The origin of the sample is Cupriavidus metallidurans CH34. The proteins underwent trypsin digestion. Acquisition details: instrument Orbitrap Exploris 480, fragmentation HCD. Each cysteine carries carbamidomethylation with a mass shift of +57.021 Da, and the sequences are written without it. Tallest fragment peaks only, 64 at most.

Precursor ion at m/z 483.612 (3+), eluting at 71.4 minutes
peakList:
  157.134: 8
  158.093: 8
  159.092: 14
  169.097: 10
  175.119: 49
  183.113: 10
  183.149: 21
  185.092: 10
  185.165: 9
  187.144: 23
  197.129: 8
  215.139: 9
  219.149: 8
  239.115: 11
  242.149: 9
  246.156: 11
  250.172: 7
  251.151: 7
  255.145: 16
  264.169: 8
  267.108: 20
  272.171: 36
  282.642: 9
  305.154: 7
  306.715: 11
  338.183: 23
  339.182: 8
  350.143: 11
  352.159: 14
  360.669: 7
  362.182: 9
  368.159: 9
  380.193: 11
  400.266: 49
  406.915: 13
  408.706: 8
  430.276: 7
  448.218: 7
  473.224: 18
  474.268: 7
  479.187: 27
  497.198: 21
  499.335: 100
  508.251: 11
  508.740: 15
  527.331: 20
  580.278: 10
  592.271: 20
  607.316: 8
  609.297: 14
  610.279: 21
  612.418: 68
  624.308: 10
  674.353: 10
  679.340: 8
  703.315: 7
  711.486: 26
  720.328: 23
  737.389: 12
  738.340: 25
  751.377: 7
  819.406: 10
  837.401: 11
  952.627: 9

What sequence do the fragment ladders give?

Precursor: m/z 483.612; charge: 3+; neutral mass: 1447.814 Da.

y series, read from the C-terminus, beginning at water plus a proton (19.018):
y1 175.119: +156.101 = R
y2 272.171: +97.052 = P
y3 400.266: +128.095 = K
y4 499.335: +99.069 = V
y5 612.418: +113.083 = L/I
y6 711.486: +99.068 = V
y8 952.627: +241.141 = possibly L/I + Q
Last y -> MH+ (whole peptide): 496.19 = residues left unassigned

b series, N-terminal end first, starting from the mass of a proton (1.007):
b(n) 368.159: +367.152 = residues left unassigned
b(n) 497.198: +129.039 = E
b(n) 610.279: +113.081 = L/I
b(n) 738.340: +128.061 = Q
b(n) 837.401: +99.061 = V

So far the sequence reads [367.152 Da]ELQVLVKPR, with masses in place of the unread parts. L stands for leucine or isoleucine, which have the same mass.

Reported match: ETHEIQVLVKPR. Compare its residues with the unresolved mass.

ETH weighs 367.149, for the gap of 367.152.
The whole peptide comes to 1447.815 Da, against 1447.814 measured.

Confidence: almost certain, 99%
Explained peaks: y1-NH3+ = 158.093, y1+ = 175.119, internal TH = 239.115, internal IQ = 242.149, y4++ = 250.172, y2-NH3+ = 255.145, internal HE = 267.108, y2+ = 272.171, y5++ = 306.715, b3-H2O+ = 350.143, b6-H2O++ = 360.669, internal HEI-H2O = 362.182, b3+ = 368.159, internal HEI = 380.193, y3+ = 400.266, y10+++ = 406.915, b4-H2O+ = 479.187, b4+ = 497.198, y4+ = 499.335, internal HEIQ = 508.251, b5-H2O+ = 592.271, b5+ = 610.279, y5+ = 612.418, y6+ = 711.486, b6-H2O+ = 720.328, b6+ = 738.340, b7-H2O+ = 819.406, b7+ = 837.401, y8+ = 952.627